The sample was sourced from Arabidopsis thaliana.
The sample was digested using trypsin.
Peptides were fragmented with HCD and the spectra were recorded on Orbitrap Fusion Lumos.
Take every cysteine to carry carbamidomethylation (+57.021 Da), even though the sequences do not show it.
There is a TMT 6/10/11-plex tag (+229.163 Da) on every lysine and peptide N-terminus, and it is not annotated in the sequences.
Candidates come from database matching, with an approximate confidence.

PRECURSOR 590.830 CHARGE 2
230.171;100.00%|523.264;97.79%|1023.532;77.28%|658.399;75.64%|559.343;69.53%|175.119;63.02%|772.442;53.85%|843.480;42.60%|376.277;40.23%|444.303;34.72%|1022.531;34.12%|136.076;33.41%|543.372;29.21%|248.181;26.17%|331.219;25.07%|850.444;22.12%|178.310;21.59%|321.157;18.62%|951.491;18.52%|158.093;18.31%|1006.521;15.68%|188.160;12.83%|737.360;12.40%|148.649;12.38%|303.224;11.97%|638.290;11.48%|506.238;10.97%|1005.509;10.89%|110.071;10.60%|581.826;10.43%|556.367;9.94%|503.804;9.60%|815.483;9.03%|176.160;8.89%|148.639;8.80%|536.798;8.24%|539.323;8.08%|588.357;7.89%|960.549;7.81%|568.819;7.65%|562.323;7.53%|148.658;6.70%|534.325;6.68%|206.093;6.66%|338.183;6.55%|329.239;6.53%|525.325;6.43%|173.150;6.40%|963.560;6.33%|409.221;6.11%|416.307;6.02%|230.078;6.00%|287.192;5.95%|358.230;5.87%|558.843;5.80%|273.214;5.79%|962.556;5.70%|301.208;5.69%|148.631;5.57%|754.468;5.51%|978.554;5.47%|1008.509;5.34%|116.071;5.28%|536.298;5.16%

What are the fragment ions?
{"intact tag": 230.171, "y4": 523.264, "b4": 658.399, "y1": 175.119, "b5": 772.442, "b6": 843.480, "b2": 444.303, "immonium Y": 136.076, "b3": 543.372, "b1": 331.219, "y7": 850.444, "y2-17": 321.157, "y1-17": 158.093, "y6": 737.360, "a1": 303.224, "y5": 638.290, "y4-17": 506.238, "prec-18^2": 581.826, "a6": 815.483, "y2": 338.183, "y3": 409.221, "a2": 416.307, "internal-DN": 230.078}

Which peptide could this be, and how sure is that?
TLVDNAYR, 99%

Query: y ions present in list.
y1, y2, y3, y4, y5, y6 and y7.

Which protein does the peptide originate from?
Putative cell division related protein; 50012-47994 (F24K9.12, Q9CAY2), residues 302 to 309; it is shared, with other genes numbering 3.

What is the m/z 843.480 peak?
The signal at m/z 843.480 is annotated b6: the first 6 residues (TLVDNA), charge 1+.

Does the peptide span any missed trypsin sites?
No, none.